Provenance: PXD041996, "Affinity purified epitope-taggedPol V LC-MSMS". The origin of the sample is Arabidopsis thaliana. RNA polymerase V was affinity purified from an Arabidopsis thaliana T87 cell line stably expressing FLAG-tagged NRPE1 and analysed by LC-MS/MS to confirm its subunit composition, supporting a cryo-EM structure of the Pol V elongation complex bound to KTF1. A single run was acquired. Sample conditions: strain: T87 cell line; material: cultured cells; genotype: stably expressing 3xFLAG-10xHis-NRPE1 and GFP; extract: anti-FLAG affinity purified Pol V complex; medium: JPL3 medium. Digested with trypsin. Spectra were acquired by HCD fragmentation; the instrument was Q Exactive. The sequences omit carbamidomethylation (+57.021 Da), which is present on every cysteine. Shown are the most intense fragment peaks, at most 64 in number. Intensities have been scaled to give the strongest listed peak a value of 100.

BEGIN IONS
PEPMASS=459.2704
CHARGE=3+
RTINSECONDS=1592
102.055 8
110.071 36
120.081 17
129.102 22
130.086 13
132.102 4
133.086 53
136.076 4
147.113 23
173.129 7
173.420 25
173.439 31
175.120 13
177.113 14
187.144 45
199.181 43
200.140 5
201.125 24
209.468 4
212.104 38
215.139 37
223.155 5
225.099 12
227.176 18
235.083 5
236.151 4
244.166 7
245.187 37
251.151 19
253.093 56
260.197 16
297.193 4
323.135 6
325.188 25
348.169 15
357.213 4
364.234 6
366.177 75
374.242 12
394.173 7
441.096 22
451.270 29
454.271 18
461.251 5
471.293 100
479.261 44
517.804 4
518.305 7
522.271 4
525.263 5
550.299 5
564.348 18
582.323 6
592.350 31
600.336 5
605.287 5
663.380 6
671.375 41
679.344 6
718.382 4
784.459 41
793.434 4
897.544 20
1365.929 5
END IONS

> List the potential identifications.
LLDHLIAEPNLK
Probability correct: 99%

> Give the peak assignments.
imm E 102.055, imm H 110.071, y1-H2O 129.102, y1-NH3 130.086, y1 147.113, a2 199.181, b2 227.176, y4(2+) 236.151, y2 260.197, internal-PNL 325.188, y3-NH3 357.213, internal-HLI 364.234, internal-LDH 366.177, y3 374.242, a4 451.270, y4-NH3 454.271, b4-H2O 461.251, y4 471.293, b4 479.261, y9(2+) 517.804, b10-NH3(2+) 550.299, a5 564.348, y5-H2O 582.323, b5 592.350, y5 600.336, y6 671.375, y7 784.459, y8 897.544

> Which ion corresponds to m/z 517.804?
The m/z 517.804 peak is y9(2+), meaning the last 9 residues (HLIAEPNLK), charge 2+.